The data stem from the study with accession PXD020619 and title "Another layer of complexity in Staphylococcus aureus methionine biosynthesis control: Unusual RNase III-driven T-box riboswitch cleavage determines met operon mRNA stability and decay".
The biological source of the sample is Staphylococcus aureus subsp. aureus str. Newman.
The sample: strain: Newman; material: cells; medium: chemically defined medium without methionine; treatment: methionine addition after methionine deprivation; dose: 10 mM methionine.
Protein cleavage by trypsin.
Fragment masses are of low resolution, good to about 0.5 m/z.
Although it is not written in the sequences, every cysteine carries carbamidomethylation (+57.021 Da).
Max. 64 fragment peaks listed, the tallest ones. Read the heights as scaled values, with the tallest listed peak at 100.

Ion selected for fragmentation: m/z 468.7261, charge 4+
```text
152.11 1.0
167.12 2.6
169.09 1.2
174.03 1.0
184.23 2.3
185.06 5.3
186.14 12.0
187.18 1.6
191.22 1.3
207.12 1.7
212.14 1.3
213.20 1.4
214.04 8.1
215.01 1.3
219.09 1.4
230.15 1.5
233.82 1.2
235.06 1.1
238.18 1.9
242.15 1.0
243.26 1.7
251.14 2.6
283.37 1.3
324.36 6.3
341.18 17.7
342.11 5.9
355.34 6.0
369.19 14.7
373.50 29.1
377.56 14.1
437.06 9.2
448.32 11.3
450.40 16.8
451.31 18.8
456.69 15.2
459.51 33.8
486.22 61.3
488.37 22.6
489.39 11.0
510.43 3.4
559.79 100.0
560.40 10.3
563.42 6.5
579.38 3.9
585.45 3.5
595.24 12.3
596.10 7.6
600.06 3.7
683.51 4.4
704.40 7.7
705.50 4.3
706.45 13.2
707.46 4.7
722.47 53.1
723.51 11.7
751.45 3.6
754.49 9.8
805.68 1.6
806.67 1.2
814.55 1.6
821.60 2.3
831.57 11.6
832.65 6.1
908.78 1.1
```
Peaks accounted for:
ion	m/z
y1 +R[+10.0083]	185.06
y9++	486.22
y10++ +F	559.79
y11++ +A	595.24
b7	754.49
b7++	377.56
b8++ +F	451.31
y1-H2O	167.12
Assignment: TK[+8.0142]TDNDAFGAYLHMGGR[+10.0083]
Estimated confidence: probable
Formula: C67[13C]12H120N18[15N]6O26S; Calculated mass: 1870.8751 Da; Error: +0.1 ppm; Share of listed intensity explained: 35%; Bond coverage: 4 of 16; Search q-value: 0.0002; Organism: Staphylococcus aureus; Measured neutral mass: 1870.875 Da